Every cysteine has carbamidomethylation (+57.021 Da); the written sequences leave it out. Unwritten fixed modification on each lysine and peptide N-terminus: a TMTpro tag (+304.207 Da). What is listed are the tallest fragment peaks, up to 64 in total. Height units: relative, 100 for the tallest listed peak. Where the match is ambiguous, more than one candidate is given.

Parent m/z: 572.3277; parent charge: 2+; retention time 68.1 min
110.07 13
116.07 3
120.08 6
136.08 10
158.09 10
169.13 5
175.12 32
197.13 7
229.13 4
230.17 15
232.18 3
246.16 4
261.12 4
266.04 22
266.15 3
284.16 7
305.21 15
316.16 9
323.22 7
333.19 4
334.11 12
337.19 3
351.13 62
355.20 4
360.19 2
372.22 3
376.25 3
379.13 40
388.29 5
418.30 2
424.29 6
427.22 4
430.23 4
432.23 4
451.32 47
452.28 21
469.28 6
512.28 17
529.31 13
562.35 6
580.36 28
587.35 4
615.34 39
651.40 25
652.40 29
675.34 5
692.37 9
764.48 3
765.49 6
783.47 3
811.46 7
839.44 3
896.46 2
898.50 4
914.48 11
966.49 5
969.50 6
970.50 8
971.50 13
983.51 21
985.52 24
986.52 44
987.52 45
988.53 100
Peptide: FYPVSAR
How sure: 99%
Mods: only the fixed ones
Molecular formula: C48[13C]7H83N11[15N]2O13
Theoretical neutral mass: 1142.6409 Da
Share of listed intensity explained: 27%
Backbone bonds with an ion: 5 of 6
Source protein: V-type proton ATPase subunit S1 (Atp6ap1, Q9R1Q9)
Protein's organism: Mus musculus
Observed mass: 1142.641 Da
Annotated peaks: 615.34 = b2, 175.12 = y1, 452.28 = b1, 512.28 = y5-NH3, 305.21 = tag ion, 529.31 = y5, 136.08 = Y immonium, 158.09 = y1-NH3, 692.37 = y6, 316.16 = y3-NH3, 284.16 = internal PVS, 811.46 = b4, 424.29 = a1, 120.08 = F immonium, 675.34 = y6-NH3, 355.20 = internal PVSA, 246.16 = y2, 229.13 = y2-NH3, 587.35 = a2, 333.19 = y3, 898.50 = b5, 266.15 = internal PVS-H2O, 783.47 = a4, 360.19 = internal YPV

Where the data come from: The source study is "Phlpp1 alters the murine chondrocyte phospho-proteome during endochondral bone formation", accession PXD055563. In terms of species, the sample is from Mus musculus. Experimental condition: material: chondrocytes; extract: total protein (unenriched); fraction: 02. The peptides come from proteins digested with trypsin. The data come from Orbitrap Fusion Lumos.